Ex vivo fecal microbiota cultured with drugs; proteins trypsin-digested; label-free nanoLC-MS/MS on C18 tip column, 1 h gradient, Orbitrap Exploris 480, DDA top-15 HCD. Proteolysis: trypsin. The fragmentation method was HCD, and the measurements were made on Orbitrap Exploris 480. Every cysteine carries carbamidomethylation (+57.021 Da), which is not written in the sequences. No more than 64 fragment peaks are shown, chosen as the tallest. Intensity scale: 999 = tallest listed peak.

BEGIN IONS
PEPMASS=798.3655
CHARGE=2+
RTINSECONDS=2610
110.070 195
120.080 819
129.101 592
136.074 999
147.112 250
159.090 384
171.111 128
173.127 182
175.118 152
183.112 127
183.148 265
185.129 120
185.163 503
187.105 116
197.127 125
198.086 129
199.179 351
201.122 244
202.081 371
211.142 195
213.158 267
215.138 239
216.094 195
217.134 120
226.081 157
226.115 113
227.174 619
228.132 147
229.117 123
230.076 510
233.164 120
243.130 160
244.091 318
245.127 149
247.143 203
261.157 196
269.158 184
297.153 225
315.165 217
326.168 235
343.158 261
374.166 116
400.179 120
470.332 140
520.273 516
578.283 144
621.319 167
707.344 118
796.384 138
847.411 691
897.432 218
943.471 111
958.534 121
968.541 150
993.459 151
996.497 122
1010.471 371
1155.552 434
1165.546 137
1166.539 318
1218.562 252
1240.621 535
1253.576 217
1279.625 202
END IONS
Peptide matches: {"NDLGWYPETPFEK": 0.90}
Elemental formula: C75H102N16O23
Error: -8.7 ppm
Intensity explained: 40%
Cleavages seen: 8 of 12
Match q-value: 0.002
Matched peaks: 147.11 y1; 520.27 y4; 621.32 y5; 847.41 y7; 1010.47 y8; 1253.58 y10; 230.08 b2; 343.16 b3; 400.18 b4; 129.10 y1-18; 202.08 a2; 315.17 a3; 374.17 internal PFE; 120.08 F immonium; 136.07 Y immonium; 159.09 W immonium